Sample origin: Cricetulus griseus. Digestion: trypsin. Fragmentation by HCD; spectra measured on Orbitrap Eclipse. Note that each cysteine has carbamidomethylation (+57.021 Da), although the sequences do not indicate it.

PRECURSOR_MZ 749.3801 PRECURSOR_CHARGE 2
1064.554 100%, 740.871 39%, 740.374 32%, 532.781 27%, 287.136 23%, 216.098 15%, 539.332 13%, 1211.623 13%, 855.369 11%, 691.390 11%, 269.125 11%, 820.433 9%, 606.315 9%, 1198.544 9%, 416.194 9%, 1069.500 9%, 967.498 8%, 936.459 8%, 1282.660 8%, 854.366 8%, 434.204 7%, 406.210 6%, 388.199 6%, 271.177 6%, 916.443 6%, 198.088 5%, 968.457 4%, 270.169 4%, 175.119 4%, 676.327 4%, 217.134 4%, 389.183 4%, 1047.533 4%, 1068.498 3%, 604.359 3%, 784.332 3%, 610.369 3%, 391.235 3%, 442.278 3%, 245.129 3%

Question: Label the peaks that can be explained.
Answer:
ion	m/z
b2-H2O	198.088
b2	216.098
int FP-CO	217.134
int FP	245.129
b3-H2O	269.125
b3	287.136
y3	391.235
a4	406.210
b4-H2O	416.194
b4	434.204
y9++	532.781
y5	604.359
y10++	606.315
b12++	676.327
y6	691.390
parent-H2O++	740.374
parent-NH3++	740.871
y7	820.433
y8	967.498
y9-NH3	1047.533
y9	1064.554
y10	1211.623
y11	1282.660

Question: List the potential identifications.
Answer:
1) QSAFPFESGRPFK, 0.99

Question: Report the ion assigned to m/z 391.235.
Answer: The identity of the m/z 391.235 peak is y3: the last 3 residues (PFK), charge 1+.